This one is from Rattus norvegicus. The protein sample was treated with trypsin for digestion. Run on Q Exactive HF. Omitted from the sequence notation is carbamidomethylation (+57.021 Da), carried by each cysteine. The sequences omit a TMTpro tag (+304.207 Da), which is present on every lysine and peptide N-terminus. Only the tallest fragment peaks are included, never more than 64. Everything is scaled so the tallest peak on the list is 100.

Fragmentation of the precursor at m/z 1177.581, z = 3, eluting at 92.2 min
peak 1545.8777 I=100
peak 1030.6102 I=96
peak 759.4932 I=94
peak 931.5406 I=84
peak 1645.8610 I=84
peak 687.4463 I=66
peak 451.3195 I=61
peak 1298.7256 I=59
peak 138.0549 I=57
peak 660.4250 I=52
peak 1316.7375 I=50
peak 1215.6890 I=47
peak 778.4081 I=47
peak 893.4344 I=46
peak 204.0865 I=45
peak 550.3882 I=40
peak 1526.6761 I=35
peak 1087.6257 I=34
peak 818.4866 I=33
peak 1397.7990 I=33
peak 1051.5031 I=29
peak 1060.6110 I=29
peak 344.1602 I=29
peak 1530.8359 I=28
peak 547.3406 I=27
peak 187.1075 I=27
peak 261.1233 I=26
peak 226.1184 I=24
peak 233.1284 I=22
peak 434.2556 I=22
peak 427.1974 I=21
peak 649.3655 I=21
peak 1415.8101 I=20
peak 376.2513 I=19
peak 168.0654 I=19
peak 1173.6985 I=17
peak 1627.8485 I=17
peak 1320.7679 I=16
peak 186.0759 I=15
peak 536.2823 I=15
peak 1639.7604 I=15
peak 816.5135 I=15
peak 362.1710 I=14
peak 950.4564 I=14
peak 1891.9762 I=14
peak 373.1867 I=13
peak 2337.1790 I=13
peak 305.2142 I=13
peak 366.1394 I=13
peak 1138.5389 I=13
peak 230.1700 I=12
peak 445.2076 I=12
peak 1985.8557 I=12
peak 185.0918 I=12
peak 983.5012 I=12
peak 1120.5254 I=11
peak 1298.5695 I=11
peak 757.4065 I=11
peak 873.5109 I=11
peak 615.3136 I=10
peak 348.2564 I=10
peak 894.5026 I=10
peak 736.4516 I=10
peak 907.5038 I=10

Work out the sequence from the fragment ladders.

The precursor ion at m/z 1177.581 carries charge 3+, so its neutral mass is 3529.721 Da.

y ladder, read from the C-terminal end, beginning with water plus a proton (19.018):
y1 451.3195: +432.3017 = K(+304.21)
y2 550.3882: +99.0687 = V
y3 687.4463: +137.0581 = H
y4 818.4866: +131.0403 = M
y6 1060.6110: +242.1244 = possibly E + L/I
y7 1173.6985: +113.0875 = L/I
y8 1320.7679: +147.0694 = F
y10 1545.8777: +225.1098 = possibly P + Q
y(n) 1891.9762: +346.0985 = possibly C(+57.02) + W
Last y -> MH+ (whole peptide): 1638.75 = an open gap

b series, read from the N-terminus, starting from a proton (1.007):
b1 376.2513: +375.2440 = A with the terminal +304.21
b2 536.2823: +160.0310 = C(+57.02)
b3 649.3655: +113.0832 = L/I
b4 778.4081: +129.0426 = E
b5 893.4344: +115.0263 = perhaps D
b6 950.4564: +57.0220 = G
b7 1051.5031: +101.0467 = T
b8 1138.5389: +87.0358 = S
b9 1298.5695: +160.0306 = C(+57.02)
b11 1526.6761: +228.1066 = possibly D + L/I, or E + V, or M + P
b12 1639.7604: +113.0843 = L/I
b(n) 1985.8557: +346.0953 = possibly C(+57.02) + W

Putting the steps together: ACLE[115.0263 Da]GTSC[228.1066 Da]L[346.0953 Da][225.1098 Da]FL[242.1244 Da]MHVK. This is not a full sequence. L is written for L/I.

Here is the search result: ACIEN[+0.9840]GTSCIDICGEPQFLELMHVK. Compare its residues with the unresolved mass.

The gap of 115.0263 is N[+0.9840], calculated 115.027.
The gap of 228.1066 is ID, calculated 228.111.
The gap of 346.0953 is C[+57.0215]GE, calculated 346.095.
The gap of 225.1098 is PQ, calculated 225.111.
The gap of 242.1244 is EL, calculated 242.127.
Peptide mass: 3529.721 Da (calculated).

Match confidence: 99%
Ions assigned:
- 305.2142: whole tag
- 348.2564: a1
- 373.1867: PQF internal
- 376.2513: b1
- 451.3195: y1
- 536.2823: b2
- 550.3882: y2
- 615.3136: PQFLE internal
- 649.3655: b3
- 687.4463: y3
- 778.4081: b4
- 818.4866: y4
- 893.4344: b5
- 950.4564: b6
- 1051.5031: b7
- 1060.6110: y6
- 1120.5254: b8-H2O
- 1138.5389: b8
- 1173.6985: y7
- 1298.5695: b9
- 1320.7679: y8
- 1526.6761: b11
- 1545.8777: y10
- 1639.7604: b12
- 1891.9762: y13
- 1985.8557: b15